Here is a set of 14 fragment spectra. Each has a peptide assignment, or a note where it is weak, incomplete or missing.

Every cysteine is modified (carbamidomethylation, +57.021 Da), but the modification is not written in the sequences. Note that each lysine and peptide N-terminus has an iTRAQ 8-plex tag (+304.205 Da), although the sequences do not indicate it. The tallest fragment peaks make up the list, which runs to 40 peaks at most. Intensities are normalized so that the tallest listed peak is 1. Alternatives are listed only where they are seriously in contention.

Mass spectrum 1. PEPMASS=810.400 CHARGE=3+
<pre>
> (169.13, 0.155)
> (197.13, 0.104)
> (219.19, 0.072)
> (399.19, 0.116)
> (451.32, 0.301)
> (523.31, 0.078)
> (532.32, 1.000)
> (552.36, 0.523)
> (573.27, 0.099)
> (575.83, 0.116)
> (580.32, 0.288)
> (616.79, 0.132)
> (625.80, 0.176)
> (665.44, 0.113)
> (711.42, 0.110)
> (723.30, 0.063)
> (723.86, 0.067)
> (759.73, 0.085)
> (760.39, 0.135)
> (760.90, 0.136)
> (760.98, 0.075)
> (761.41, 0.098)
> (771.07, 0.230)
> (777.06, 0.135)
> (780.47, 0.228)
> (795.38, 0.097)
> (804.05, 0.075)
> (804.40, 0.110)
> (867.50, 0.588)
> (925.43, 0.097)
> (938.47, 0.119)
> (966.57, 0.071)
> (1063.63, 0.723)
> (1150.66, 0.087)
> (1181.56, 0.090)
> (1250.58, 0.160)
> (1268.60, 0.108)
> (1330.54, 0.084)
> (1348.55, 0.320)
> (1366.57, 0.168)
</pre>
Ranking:
1) SSTPSSSS[+79.9663]SSSPVSDLTK 40%
2) SSTPSSSSS[+79.9663]SSPVSDLTK 30%
3) SSTPS[+79.9663]SSSSSSPVSDLTK 5%
4) SSTPSSSSSS[+79.9663]SPVSDLTK 5%
The site of the modification is ambiguous.
Peaks accounted for (first sequence):
y1 +K	451.32
y2 +T	552.36
y3 +L	665.44
y4 +D	780.47
y5 +S	867.50
y6 +V	966.57
y7 +P	1063.63
y7 2+	532.32
y8 +S	1150.66
y8 2+	575.83
y15 2+	925.43
b3 +SST	580.32
b7	938.47
b11	1366.57
y7-H2O 2+	523.31
b10-H3PO4	1181.56
b11-H2O	1348.55
p-H2O 3+	804.40
internal PV-CO	169.13
internal PV	197.13
internal PVSD	399.19

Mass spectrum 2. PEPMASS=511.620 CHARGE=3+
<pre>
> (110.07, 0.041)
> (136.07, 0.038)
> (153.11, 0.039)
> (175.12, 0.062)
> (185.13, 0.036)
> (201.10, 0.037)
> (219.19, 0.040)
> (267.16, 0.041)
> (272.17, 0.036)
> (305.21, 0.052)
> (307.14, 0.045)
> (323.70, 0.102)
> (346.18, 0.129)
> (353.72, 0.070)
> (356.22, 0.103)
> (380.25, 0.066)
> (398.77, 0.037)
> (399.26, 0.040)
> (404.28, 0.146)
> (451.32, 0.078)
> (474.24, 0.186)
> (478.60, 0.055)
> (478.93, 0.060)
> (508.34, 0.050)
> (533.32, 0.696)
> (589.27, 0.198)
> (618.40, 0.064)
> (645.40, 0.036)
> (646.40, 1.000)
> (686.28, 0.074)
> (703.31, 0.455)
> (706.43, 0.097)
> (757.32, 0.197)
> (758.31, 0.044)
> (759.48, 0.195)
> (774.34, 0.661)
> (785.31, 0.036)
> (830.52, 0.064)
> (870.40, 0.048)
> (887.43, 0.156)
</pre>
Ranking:
1) VEIIANDQGNR 90%
Monoisotopic mass: 1531.8261 Da; Bonds covered: 9 of 10; Order taken from the database: G9-N10
Peaks accounted for:
y1 +R	175.12
y3 +GN	346.18
y4 +Q	474.24
y5 +D	589.27
y6 +N	703.31
y7 +A	774.34
y8 +I	887.43
b1 +V	404.28
b2 +E	533.32
b3 +I	646.40
b4 +I	759.48
b5 +A	830.52
y6-NH3	686.28
y7-NH3	757.32
y8-NH3	870.40
a3	618.40
internal IA	185.13
intact tag	305.21

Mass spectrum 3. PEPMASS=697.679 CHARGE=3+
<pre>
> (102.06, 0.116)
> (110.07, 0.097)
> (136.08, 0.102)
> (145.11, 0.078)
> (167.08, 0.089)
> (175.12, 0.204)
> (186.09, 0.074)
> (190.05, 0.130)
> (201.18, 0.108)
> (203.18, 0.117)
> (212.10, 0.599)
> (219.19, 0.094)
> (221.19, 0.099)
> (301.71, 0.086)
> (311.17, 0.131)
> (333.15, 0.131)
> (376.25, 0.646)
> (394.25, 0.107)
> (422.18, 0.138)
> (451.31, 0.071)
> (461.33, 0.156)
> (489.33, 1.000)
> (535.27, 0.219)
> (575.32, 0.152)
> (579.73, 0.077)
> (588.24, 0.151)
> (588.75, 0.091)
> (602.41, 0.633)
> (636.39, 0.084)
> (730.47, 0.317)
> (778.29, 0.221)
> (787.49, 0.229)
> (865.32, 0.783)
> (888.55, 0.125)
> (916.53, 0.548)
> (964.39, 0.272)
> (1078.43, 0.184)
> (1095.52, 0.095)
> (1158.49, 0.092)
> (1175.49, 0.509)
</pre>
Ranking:
1) ALIQGEPNVSY[+79.9663]ICSR 99%
Monoisotopic mass: 2090.0174 Da; Bonds covered: 13 of 14; Order taken from the database: C13-S14
Peaks accounted for:
y1 +R	175.12
y3 +CS	422.18
y4 +I	535.27
y5 +Y[+79.9663]	778.29
y6 +S	865.32
y7 +V	964.39
y8 +N	1078.43
y9 +P	1175.49
y9 2+	588.24
b1 +A	376.25
b2 +L	489.33
b3 +I	602.41
b4 +Q	730.47
b5 +G	787.49
b6 +E	916.53
y9-NH3 2+	579.73
a2	461.33
internal QG	186.09
internal PN	212.10
internal PNV	311.17
E immonium	102.06
Y immonium	136.08

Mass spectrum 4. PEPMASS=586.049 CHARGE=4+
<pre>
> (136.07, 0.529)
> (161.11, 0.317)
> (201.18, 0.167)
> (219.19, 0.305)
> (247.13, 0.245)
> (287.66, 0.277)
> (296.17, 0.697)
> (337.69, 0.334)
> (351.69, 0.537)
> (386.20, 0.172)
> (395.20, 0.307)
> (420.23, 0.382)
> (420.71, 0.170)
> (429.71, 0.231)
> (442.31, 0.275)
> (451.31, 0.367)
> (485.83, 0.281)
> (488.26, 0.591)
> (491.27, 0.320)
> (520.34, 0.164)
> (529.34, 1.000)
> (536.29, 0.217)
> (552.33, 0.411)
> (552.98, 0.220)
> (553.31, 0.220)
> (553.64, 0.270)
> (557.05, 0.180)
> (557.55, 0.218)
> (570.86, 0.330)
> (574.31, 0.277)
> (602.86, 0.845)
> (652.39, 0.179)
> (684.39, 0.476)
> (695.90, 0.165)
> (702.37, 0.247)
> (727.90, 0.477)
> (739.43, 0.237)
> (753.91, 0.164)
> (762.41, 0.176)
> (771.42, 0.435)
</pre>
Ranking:
1) DAT[+79.9663]QSSYM[+15.9949]SSKK 98%
Monoisotopic mass: 2340.1801 Da; Bonds covered: 10 of 11; Order taken from the database: T3-Q4
Peaks accounted for:
y1 +K	451.31
y2 2+ +K	442.31
y3 2+ +S	485.83
y4 2+ +S	529.34
y5 2+ +M[+15.9949]	602.86
y6 2+ +Y	684.39
y7 2+ +S	727.90
y8 2+ +S	771.42
b1 +D	420.23
b2 +A	491.27
y4-H2O 2+	520.34
y5-CH4SO 2+	570.86
y6-CH4SO 2+	652.39
y7-CH4SO 2+	695.90
y8-H2O 2+	762.41
b3-H3PO4	574.31
b4-H3PO4	702.37
Y immonium	136.07

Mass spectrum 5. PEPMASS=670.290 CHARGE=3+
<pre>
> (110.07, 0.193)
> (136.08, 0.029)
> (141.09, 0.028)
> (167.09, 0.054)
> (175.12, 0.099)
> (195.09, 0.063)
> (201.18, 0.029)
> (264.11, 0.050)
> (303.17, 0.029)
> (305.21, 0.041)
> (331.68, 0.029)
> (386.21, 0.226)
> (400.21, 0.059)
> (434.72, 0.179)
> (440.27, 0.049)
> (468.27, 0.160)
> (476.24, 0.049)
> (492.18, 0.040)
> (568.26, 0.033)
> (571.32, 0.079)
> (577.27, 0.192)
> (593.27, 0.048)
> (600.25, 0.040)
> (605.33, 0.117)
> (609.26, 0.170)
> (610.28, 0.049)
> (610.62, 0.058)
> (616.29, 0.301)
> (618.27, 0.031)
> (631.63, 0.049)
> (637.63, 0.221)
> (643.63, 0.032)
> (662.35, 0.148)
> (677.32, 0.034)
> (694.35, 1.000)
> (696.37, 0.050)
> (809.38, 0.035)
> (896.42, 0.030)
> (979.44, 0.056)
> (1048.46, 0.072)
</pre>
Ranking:
1) YHGHS[+79.9663]M[+15.9949]SDPGTTYR 95%
Monoisotopic mass: 2007.8453 Da; Bonds covered: 8 of 13; Order taken from the database: S5-M6, P9-Y13
Peaks accounted for:
y1 +R	175.12
y6	694.35
y7 +D	809.38
y8 +S	896.42
b1 +Y	468.27
b2 +H	605.33
b2 2+	303.17
b3 +G	662.35
b3 2+	331.68
b4 2+ +H	400.21
y6-NH3	677.32
y9-CH4SO	979.44
b5-H3PO4 2+	434.72
b8-H3PO4 2+	609.26
a1	440.27
p-H3PO4 3+	637.63
internal HG-CO	167.09
internal HG	195.09
H immonium	110.07
Y immonium	136.08
intact tag	305.21

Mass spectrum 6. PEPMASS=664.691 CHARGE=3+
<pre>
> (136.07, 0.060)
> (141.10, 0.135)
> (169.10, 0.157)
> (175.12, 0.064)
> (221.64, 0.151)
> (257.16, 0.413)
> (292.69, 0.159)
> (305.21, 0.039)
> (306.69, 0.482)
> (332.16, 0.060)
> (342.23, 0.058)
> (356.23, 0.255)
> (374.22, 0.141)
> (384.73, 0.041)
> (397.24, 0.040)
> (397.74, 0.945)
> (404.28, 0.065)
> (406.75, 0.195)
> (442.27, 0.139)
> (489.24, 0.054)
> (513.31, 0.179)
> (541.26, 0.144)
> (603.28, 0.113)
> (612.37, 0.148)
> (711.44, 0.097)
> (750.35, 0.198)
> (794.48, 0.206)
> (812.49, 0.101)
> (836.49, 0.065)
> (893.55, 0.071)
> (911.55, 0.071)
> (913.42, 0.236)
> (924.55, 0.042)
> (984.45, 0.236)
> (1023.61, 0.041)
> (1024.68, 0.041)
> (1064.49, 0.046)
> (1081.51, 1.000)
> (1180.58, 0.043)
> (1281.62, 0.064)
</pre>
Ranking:
1) HAVVTVPAYFNDAQR 99%
Monoisotopic mass: 1991.0532 Da; Bonds covered: 13 of 14; Order taken from the database: A13-Q14
Peaks accounted for:
y1 +R	175.12
y3 +AQ	374.22
y4 +D	489.24
y5 +N	603.28
y6 +F	750.35
y7 +Y	913.42
y8 +A	984.45
y9 +P	1081.51
y9 2+	541.26
y10 +V	1180.58
y11 +T	1281.62
b1 +H	442.27
b1 2+	221.64
b2 +A	513.31
b2 2+	257.16
b3 +V	612.37
b3 2+	306.69
b4 +V	711.44
b4 2+	356.23
b5 +T	812.49
b5 2+	406.75
b6 +V	911.55
y9-NH3	1064.49
b5-H2O	794.48
b5-H2O 2+	397.74
b6-H2O	893.55
internal PA-CO	141.10
internal PA	169.10
internal PAY	332.16
internal VTVP	397.24
Y immonium	136.07

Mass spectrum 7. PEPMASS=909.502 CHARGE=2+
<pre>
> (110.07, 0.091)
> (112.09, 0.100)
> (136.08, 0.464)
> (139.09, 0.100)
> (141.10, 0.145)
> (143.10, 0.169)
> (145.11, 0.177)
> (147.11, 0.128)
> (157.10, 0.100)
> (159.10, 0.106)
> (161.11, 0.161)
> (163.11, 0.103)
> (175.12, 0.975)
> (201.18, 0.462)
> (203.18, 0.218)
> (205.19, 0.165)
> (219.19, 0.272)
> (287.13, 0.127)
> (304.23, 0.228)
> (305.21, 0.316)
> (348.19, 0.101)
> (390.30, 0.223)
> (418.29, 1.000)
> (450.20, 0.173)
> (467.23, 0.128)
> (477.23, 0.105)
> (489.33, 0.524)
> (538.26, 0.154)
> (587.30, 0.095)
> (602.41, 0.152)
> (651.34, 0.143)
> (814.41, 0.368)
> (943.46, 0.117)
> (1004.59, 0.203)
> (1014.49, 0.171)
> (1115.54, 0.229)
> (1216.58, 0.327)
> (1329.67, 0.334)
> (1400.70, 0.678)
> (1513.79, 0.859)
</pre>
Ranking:
1) LALTTAEYLAYER 99%
Monoisotopic mass: 1816.9878 Da; Bonds covered: 11 of 12; Order taken from the database: Y11-E12
Peaks accounted for:
y1 +R	175.12
y3 +YE	467.23
y4 +A	538.26
y5 +L	651.34
y6 +Y	814.41
y7 +E	943.46
y8 +A	1014.49
y9 +T	1115.54
y10 +T	1216.58
y11 +L	1329.67
y12 +A	1400.70
b1 +L	418.29
b2 +A	489.33
b3 +L	602.41
b7	1004.59
y2-NH3	287.13
y3-NH3	450.20
a1	390.30
internal YLA	348.19
internal AEYL	477.23
R-NH3 immonium	112.09
Y immonium	136.08
intact tag	305.21

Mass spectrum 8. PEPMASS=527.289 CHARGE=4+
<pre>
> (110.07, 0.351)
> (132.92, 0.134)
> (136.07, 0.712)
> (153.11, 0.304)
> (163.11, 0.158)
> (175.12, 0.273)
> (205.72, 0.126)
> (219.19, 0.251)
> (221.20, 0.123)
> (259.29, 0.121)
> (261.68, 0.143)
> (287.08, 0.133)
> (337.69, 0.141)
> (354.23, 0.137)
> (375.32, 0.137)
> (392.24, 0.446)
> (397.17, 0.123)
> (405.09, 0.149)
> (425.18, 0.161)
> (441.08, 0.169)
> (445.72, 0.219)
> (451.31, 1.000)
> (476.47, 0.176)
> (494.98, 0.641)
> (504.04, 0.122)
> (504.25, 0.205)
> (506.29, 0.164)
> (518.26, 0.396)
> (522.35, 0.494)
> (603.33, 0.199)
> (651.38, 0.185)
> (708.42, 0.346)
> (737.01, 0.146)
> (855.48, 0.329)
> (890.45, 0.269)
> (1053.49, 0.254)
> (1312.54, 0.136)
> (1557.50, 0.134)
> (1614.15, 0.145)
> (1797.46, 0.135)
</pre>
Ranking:
1) SPNADTYVVFGEAK 99%
Monoisotopic mass: 2105.1254 Da; Bonds covered: 8 of 13; Order taken from the database: P2-N3, A4-T6, G11-E12
Peaks accounted for:
y1 +K	451.31
y2 +A	522.35
y2 2+	261.68
y4 +GE	708.42
y5 +F	855.48
b1 +S	392.24
b3 +PN	603.33
b6 +ADT	890.45
b7 +Y	1053.49
Y immonium	136.07

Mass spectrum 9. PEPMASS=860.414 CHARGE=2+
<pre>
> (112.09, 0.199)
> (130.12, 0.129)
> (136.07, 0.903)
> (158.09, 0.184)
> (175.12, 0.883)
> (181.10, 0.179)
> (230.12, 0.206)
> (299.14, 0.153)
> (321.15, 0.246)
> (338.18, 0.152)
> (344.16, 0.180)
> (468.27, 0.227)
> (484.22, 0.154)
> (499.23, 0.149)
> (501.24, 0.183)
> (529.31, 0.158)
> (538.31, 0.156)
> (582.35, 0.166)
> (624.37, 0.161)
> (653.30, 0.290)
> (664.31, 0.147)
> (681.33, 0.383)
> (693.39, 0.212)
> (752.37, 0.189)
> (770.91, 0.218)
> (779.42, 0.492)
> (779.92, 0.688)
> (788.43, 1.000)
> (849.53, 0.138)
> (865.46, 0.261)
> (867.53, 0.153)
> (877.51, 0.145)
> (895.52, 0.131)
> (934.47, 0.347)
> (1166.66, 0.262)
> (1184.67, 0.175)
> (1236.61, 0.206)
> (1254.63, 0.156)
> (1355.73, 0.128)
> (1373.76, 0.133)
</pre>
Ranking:
1) YRS[+79.9663]LAPM[+15.9949]YYR 99%
Monoisotopic mass: 1718.8158 Da; Bonds covered: 5 of 9; Order taken from the database: S3-M7
Peaks accounted for:
y1 +R	175.12
y2 +Y	338.18
y3 +Y	501.24
b1 +Y	468.27
b2 +R	624.37
y1-NH3	158.09
y2-NH3	321.15
y3-NH3	484.22
y5-CH4SO	681.33
y6-CH4SO	752.37
y7-CH4SO	865.46
b3-H3PO4	693.39
b5-H3PO4	877.51
R-NH3 immonium	112.09
Y immonium	136.07

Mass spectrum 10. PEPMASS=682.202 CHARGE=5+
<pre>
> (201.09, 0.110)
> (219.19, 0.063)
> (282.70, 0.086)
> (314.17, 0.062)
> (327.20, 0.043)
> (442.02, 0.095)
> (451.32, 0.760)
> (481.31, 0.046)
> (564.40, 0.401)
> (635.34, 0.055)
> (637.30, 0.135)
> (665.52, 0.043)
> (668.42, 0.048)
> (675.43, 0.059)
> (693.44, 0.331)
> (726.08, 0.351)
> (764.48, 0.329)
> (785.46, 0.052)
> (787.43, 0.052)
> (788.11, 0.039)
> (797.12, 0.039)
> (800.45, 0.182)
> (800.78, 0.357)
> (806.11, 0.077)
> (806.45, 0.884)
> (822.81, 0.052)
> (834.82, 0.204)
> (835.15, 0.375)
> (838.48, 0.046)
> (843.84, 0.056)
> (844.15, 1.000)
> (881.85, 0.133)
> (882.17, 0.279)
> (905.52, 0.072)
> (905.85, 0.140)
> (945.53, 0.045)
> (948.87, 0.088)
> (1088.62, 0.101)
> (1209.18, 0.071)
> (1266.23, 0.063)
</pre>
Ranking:
1) VETGVIKPGIHAM[+15.9949]FAPSGIIAEIK 90%
Monoisotopic mass: 3405.9826 Da; Bonds covered: 9 of 23; Order taken from the database: V1-K7, P8-A15, P16-S17
Peaks accounted for:
y1 +K	451.32
y2 +I	564.40
y2 2+	282.70
y3 +E	693.44
y4 +A	764.48
b7 2+	668.42
b15 2+	1088.62
b15 3+	726.08
b17 3+ +PS	787.43
b18 2+ +G	1209.18
b18 3+	806.45
b19 3+ +I	844.15
b20 3+ +I	881.85
b21 3+ +A	905.52
y3-H2O	675.43
internal AE	201.09
internal IAE	314.17
b20 3+ isotope	882.17
b21 3+ isotope	905.85

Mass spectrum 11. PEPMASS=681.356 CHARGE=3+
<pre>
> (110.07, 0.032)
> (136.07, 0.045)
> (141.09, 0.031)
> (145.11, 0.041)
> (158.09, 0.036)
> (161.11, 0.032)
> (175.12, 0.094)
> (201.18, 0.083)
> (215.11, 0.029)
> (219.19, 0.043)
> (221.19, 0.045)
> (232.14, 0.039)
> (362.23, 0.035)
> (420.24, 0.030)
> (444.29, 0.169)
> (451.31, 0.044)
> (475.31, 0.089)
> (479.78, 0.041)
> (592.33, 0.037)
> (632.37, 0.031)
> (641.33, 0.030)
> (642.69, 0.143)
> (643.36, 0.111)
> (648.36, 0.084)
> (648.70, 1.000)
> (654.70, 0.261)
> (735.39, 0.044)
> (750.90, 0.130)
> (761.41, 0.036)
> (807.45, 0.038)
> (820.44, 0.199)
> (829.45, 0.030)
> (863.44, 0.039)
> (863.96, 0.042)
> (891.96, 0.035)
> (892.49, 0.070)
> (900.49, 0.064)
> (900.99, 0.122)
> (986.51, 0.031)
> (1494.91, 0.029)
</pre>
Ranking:
1) GIPRTEGVS[+79.9663]TTDIVGR 98%
Monoisotopic mass: 2041.0512 Da; Bonds covered: 7 of 15; Order taken from the database: P3-E6, G7-S9, T10-D12, I13-V14
Peaks accounted for:
y1 +R	175.12
y2 +G	232.14
y4 +IV	444.29
y7 +TTD	761.41
b1 +G	362.23
b2 +I	475.31
b6 2+	479.78
b9 2+ +GVS[+79.9663]	641.33
y1-NH3	158.09
y2-NH3	215.11
y10-H3PO4	986.51
y14-H3PO4 2+	735.39
b9-H3PO4 2+	592.33
b12-H3PO4 2+	750.90
b13-H3PO4 2+	807.45
p-H3PO4 3+	648.70

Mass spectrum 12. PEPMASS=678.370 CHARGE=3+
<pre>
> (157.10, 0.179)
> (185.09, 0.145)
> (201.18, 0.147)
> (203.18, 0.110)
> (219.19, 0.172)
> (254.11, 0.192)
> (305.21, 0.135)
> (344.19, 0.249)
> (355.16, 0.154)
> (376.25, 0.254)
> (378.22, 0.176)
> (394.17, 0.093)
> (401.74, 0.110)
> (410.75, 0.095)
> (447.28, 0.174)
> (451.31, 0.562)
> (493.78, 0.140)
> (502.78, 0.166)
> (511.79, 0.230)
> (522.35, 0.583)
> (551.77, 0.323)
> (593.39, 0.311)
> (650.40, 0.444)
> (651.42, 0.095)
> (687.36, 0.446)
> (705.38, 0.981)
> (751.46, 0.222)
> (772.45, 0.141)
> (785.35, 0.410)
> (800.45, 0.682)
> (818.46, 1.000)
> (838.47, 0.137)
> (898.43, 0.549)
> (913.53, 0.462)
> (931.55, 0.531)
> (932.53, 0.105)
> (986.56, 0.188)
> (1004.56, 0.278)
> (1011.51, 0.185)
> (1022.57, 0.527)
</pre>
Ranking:
1) AAS[+79.9663]GNIIPSSTGAAK 99%
Monoisotopic mass: 2032.0815 Da; Bonds covered: 10 of 14; Order taken from the database: S3-N5, P8-S10
Peaks accounted for:
y1 +K	451.31
y2 +A	522.35
y3 +A	593.39
y4 +G	650.40
y5 +T	751.46
y8 +PSS	1022.57
y8 2+	511.79
b1 +A	376.25
b2 +A	447.28
b5 +S[+79.9663]GN	785.35
b6 +I	898.43
b7 +I	1011.51
y8-H2O	1004.56
y8-H2O 2+	502.78
b5-H3PO4	687.36
b6-H3PO4	800.45
b7-H3PO4	913.53
internal PS-CO	157.10
internal PS	185.09
intact tag	305.21

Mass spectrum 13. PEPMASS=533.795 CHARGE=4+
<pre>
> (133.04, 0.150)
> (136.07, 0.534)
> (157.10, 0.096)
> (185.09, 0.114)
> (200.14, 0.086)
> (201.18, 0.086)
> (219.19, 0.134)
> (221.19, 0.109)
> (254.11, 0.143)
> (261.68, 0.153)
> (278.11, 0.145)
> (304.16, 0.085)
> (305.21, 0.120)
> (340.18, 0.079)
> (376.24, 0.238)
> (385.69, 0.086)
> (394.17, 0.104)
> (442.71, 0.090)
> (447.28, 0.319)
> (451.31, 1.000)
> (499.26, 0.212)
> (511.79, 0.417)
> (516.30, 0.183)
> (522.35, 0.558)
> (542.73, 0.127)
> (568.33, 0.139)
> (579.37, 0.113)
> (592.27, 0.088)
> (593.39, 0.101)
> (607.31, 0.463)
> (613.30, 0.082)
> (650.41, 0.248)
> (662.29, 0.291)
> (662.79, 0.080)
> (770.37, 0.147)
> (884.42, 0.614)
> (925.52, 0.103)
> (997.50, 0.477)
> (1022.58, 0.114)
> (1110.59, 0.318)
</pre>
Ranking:
1) AACYNIIPSSTGAAK 99%
Monoisotopic mass: 2131.1557 Da; Bonds covered: 12 of 14; Order taken from the database: S9-T11
Peaks accounted for:
y1 +K	451.31
y2 +A	522.35
y2 2+	261.68
y3 +A	593.39
y4 +G	650.41
y7 +SST	925.52
y8 +P	1022.58
y8 2+	511.79
y9 2+ +I	568.33
b1 +A	376.24
b2 +A	447.28
b3 +C	607.31
b4 +Y	770.37
b5 +N	884.42
b6 +I	997.50
b7 +I	1110.59
internal PS-CO	157.10
internal PS	185.09
internal YN	278.11
C(cam) immonium	133.04
Y immonium	136.07
intact tag	305.21

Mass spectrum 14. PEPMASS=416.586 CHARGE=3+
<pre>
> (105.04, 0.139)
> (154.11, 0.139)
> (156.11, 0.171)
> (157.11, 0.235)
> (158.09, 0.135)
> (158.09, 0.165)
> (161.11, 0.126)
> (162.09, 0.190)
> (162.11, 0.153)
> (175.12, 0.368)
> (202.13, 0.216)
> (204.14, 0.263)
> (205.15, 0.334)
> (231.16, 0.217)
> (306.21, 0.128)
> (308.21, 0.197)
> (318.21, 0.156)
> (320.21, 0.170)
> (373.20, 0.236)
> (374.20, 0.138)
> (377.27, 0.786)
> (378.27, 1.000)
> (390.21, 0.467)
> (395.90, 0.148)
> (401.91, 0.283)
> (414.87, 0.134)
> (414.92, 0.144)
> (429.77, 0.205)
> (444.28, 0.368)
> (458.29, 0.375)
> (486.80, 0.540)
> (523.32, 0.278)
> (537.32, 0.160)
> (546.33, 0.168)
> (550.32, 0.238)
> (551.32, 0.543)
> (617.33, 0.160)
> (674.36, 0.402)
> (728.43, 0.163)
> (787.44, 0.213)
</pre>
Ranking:
1) RLGGGLGGTR 99%
Monoisotopic mass: 1246.7413 Da; Bonds covered: 7 of 9; Order taken from the database: G4-L6
Peaks accounted for:
y1 +R	175.12
y4 +GGT	390.21
y7 +GGL	617.33
y8 +G	674.36
y9 +L	787.44
b1 2+ +R	231.16
b6 2+	429.77
b7 2+ +G	458.29
b8 2+ +G	486.80
b9 2+ +T	537.32
y1-H2O	157.11
y1-NH3	158.09
b5-NH3	728.43

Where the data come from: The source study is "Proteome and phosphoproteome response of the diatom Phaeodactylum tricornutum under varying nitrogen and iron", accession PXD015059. Sample source (organism): Phaeodactylum tricornutum. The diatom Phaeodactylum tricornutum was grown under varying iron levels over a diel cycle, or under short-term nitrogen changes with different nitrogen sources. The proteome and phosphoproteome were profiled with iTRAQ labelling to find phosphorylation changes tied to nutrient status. The sample was digested using trypsin. The data come from LTQ Orbitrap Velos.